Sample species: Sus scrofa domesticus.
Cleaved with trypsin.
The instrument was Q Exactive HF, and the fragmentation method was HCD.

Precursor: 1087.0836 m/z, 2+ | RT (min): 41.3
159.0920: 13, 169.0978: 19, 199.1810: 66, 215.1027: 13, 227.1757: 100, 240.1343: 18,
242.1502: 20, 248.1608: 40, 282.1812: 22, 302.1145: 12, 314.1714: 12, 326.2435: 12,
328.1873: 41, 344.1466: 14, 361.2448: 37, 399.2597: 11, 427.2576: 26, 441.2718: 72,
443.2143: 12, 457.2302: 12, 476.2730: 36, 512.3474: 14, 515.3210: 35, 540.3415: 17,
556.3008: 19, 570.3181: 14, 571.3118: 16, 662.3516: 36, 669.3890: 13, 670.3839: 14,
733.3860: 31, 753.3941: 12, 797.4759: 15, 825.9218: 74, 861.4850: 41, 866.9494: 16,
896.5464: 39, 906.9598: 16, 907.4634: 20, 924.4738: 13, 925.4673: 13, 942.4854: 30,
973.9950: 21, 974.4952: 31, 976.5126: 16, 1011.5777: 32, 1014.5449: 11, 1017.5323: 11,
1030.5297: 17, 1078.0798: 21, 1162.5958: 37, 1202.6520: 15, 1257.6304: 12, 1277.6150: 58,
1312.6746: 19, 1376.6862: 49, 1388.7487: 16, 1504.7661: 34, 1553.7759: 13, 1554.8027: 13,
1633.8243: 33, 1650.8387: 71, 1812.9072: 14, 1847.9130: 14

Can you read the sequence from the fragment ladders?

The precursor appears at m/z 1087.0836 with charge 2+; its neutral mass is 2172.153 Da.

y ions in order from the C-terminus, measured from water plus a proton (19.018):
y2 248.1608: +229.1430 = a mass that would fit K + T
y3 361.2448: +113.0840 = L/I
y4 476.2730: +115.0282 = D
y5 662.3516: +186.0786 = W
y6 733.3860: +71.0344 = A
y7 861.4850: +128.0990 = K
y8 976.5126: +115.0276 = D
y9 1162.5958: +186.0832 = W
y10 1277.6150: +115.0192 = D
y11 1376.6862: +99.0712 = V
y12 1504.7661: +128.0799 = K
y13 1633.8243: +129.0582 = E
y15 1847.9130: +214.0887 = a mass that would fit D + V
Subtract the last y ion from the whole peptide (MH+): 325.25 = a gap (residues unknown)

The b series is read from the N-terminus and starts from a proton (1.007):
b2 227.1757: +226.1684 = perhaps L/I + L/I
b3 326.2435: +99.0678 = V
b4 441.2718: +115.0283 = D
b5 540.3415: +99.0697 = V
b6 669.3890: +129.0475 = E
b7 797.4759: +128.0869 = K
b8 896.5464: +99.0705 = V
b9 1011.5777: +115.0313 = D
b11 1312.6746: +301.0969 = a mass that would fit D + W
b? 1812.9072: +500.2326 = a gap (residues unknown)
Whole peptide (MH+, less water) minus the last b ion: 342.24 = a gap (residues unknown)

Reading, N- to C-terminus: <226.1684>VDVEKVDWDKAWDL<229.1430> (unresolved stretches are given as masses). Leu and Ile weigh the same, so both are written L.

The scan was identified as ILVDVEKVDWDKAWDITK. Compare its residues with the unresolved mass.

226.1684: IL, 226.168 by calculation
229.1430: TK, 229.143 by calculation
The whole peptide comes to 2172.147 Da, against 2172.153 measured.

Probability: 99%
Identified fragments: y2 248.16, y3 361.24, y4 476.27, y5 662.35, y6 733.39, y7 861.49, y8 976.51, y9 1162.60, y10 1277.62, y11 1376.69, y12 1504.77, y13 1633.82, y14++ 866.95, y15 1847.91, y15++ 924.47, y16++ 974.00, y17++ 1030.53, b2 227.18, b3 326.24, b4 441.27, b5 540.34, b6 669.39, b7 797.48, b8 896.55, b9 1011.58, b11 1312.67, b15 1812.91, b15++ 906.96, a2 199.18, a5 512.35, precursor-H2O++ 1078.08, internal VD 215.10, internal DW 302.11, internal VDV 314.17, internal LVD 328.19, internal DVE 344.15, internal LVDV 427.26, internal VDVE 443.21, W immonium 159.09, b15++ 13C 907.46, y16++ 13C 974.50